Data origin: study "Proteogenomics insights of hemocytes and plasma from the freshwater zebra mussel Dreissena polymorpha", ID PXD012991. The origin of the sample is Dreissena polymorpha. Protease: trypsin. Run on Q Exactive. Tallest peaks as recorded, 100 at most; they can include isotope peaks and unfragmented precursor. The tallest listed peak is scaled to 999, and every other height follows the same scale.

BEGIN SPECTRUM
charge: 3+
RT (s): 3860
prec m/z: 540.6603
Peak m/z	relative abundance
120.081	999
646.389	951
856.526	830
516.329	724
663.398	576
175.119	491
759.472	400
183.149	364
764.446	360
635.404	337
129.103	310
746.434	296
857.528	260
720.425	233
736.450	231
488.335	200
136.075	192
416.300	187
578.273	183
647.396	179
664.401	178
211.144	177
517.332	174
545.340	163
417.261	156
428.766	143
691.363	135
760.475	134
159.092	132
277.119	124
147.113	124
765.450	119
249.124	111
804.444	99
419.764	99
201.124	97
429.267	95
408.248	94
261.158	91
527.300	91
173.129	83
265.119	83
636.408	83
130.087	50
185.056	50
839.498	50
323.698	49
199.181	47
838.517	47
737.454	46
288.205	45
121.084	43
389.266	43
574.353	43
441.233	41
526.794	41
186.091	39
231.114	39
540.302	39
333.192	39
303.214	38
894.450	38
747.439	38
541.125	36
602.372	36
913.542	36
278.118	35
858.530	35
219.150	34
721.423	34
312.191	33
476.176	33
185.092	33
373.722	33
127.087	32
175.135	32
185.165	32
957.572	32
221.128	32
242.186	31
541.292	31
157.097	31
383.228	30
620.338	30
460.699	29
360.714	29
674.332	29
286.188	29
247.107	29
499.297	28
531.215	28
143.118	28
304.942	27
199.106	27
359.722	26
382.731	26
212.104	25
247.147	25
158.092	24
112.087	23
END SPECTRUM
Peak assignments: y(1) = 175.12, y(2) = 303.21, y(3) = 416.30, y(4) = 545.34, y(5) = 646.39, y(5)++ = 323.70, y(6) = 759.47, y(7) = 856.53, y(7)++ = 428.77, y(8) = 957.57, b(3) = 417.26, b(4) = 516.33, b(5) = 663.40, b(6) = 764.45, b(6)++ = 382.73, y(1)-NH3 = 158.09, y(2)-NH3 = 286.19, y(7)-H2O = 838.52, y(7)-NH3 = 839.50, y(7)-H2O++ = 419.76, b(6)-H2O = 746.43, b(6)-H2O++ = 373.72, a(3) = 389.27, a(4) = 488.34, a(5) = 635.40, a(6) = 736.45, internal PL-CO = 183.15, internal TP = 199.11, internal PL = 211.14, internal FT-CO = 221.13, internal FT-H2O = 231.11, internal LK = 242.19, internal FT = 249.12, internal FL = 261.16, internal TPL = 312.19, internal PLTE = 441.23, imm. R-NH3 = 112.09, imm. F = 120.08, imm. F iso1 = 121.08, y(7)++ iso1 = 429.27, b(4) iso1 = 517.33, a(5) iso1 = 636.41, y(5) iso1 = 647.40, b(5) iso1 = 664.40, a(6) iso1 = 737.45, b(6)-H2O iso1 = 747.44, y(6) iso1 = 760.48, b(6) iso1 = 765.45, y(7) iso1 = 857.53, y(7) iso2 = 858.53
What it could be:
1. RFLVFTPLTELKR [99%]
Mods: none; Calculated monoisotopic mass: 1618.9559 Da; Bond coverage: 10 of 12; Protein's organism: Dreissena polymorpha; Observed mass: 1618.959 Da; Order not fixed by the main ion series: R1-L3